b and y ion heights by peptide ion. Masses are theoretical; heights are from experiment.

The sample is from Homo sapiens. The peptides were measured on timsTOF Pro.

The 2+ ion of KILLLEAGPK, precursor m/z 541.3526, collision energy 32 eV
-----
242.186 Th / 100 (b(2)+)
614.351 Th / 64 (y(6)+)
727.435 Th / 42 (y(7)+)
355.270 Th / 39 (b(3)+)
840.519 Th / 29 (y(8)+)
953.603 Th / 22 (y(9)+)
-----

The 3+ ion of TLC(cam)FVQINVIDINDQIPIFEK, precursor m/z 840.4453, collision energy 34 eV
-----
552.290 Th / 100 (y(9)++)
633.361 Th / 95 (y(5)+)
1075.560 Th / 83 (b(9)+)
722.888 Th / 76 (y(12)++)
621.307 Th / 69 (b(5)+)
749.365 Th / 69 (b(6)+)
746.445 Th / 64 (y(6)+)
423.224 Th / 60 (y(3)+)
608.832 Th / 55 (y(10)++)
666.346 Th / 50 (y(11)++)
1188.645 Th / 50 (b(10)+)
1331.684 Th / 49 (y(11)+)
1103.573 Th / 44 (y(9)+)
874.503 Th / 38 (y(7)+)
1444.768 Th / 36 (y(12)+)
522.238 Th / 36 (b(4)+)
1303.672 Th / 34 (b(11)+)
976.492 Th / 27 (b(8)+)
989.530 Th / 17 (y(8)+)
862.449 Th / 16 (b(7)+)
-----

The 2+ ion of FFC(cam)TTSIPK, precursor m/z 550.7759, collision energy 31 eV
-----
545.329 Th / 100 (y(5)+)
357.250 Th / 84 (y(3)+)
646.377 Th / 75 (y(6)+)
556.222 Th / 64 (b(4)+)
806.408 Th / 63 (y(7)+)
953.476 Th / 28 (y(8)+)
-----

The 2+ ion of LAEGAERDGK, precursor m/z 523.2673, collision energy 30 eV
-----
732.363 Th / 100 (y(7)+)
861.406 Th / 98 (y(8)+)
314.171 Th / 63 (b(3)+)
371.193 Th / 45 (b(4)+)
727.373 Th / 40 (b(7)+)
571.272 Th / 37 (b(6)+)
-----

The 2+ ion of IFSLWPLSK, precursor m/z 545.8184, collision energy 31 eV
-----
444.282 Th / 100 (y(4)+)
348.192 Th / 82 (b(3)+)
830.477 Th / 58 (y(7)+)
347.229 Th / 49 (y(3)+)
743.445 Th / 39 (y(6)+)
630.361 Th / 35 (y(5)+)
977.545 Th / 24 (y(8)+)
-----

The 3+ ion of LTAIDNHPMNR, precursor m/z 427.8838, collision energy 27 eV
-----
498.738 Th / 100 (y(8)++)
517.255 Th / 78 (y(4)+)
654.314 Th / 70 (y(5)+)
768.357 Th / 48 (y(6)+)
883.384 Th / 32 (y(7)+)
-----

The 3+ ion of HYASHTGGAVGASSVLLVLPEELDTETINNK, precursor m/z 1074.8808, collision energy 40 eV
-----
804.910 Th / 100 (b(17)++)
910.986 Th / 74 (b(19)++)
748.368 Th / 64 (b(16)++)
758.380 Th / 60 (y(13)++)
970.533 Th / 52 (y(17)++)
375.199 Th / 49 (y(3)+)
934.448 Th / 48 (y(8)+)
701.838 Th / 46 (y(12)++)
1402.670 Th / 44 (y(12)+)
854.444 Th / 39 (b(18)++)
819.421 Th / 38 (y(7)+)
691.826 Th / 37 (b(15)++)
1057.565 Th / 35 (y(19)++)
1515.754 Th / 29 (y(13)+)
589.330 Th / 29 (y(5)+)
1305.617 Th / 14 (y(11)+)
1047.532 Th / 10 (y(9)+)
-----

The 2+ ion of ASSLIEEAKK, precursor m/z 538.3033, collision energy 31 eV
-----
604.330 Th / 100 (y(5)+)
717.414 Th / 57 (y(6)+)
475.287 Th / 56 (y(4)+)
830.498 Th / 43 (y(7)+)
346.245 Th / 34 (y(3)+)
359.193 Th / 32 (b(4)+)
917.530 Th / 29 (y(8)+)
929.494 Th / 27 (b(9)+)
1004.562 Th / 23 (y(9)+)
801.399 Th / 8 (b(8)+)
-----

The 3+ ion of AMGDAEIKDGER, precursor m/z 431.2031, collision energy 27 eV
-----
476.210 Th / 100 (y(4)+)
361.183 Th / 78 (y(3)+)
545.262 Th / 78 (y(10)++)
604.305 Th / 67 (y(5)+)
846.432 Th / 45 (y(7)+)
717.389 Th / 43 (y(6)+)
917.469 Th / 36 (y(8)+)
1089.517 Th / 30 (y(10)+)
-----